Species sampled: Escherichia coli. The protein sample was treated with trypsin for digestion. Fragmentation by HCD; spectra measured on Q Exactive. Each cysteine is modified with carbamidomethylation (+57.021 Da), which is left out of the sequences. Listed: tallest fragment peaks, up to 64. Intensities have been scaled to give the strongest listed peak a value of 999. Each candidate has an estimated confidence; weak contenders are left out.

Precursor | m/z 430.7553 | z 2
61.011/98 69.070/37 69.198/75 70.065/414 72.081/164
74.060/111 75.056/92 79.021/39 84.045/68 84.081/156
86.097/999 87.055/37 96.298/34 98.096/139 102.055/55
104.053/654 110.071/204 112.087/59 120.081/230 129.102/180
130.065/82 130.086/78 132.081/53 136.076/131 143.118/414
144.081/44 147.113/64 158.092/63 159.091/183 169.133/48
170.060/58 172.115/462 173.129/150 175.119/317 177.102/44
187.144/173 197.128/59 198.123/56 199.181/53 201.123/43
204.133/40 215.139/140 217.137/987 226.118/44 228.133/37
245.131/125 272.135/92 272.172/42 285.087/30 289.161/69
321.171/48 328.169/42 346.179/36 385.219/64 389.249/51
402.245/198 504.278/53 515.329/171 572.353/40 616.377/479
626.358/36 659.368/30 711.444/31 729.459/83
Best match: MLTLLNR 0.99
Chemical formula: C37H69N11O10S; Explained intensity: 54%; Bond coverage: 6 of 6; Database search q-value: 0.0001; Protein match: Pyrimidine-specific ribonucleoside hydrolase RihA (rihA, Q8XBL8); Residues: 52-58; Species: Escherichia coli; Measured neutral mass: 859.496 Da
Peak labels: 74.06 = immonium T, 86.10 = immonium L/I, 87.06 = immonium N, 104.05 = immonium M, 112.09 = immonium R-17, 158.09 = y1-17, 175.12 = y1, 187.14 = int. LT-28, 197.13 = int. LT-18, 215.14 = int. LT, 217.14 = a2, 228.13 = int. LN, 245.13 = b2, 272.14 = y2-17, 289.16 = y2, 328.17 = b3-18, 346.18 = b3, 385.22 = y3-17, 402.25 = y3, 515.33 = y4, 616.38 = y5, 711.44 = y6-18, 729.46 = y6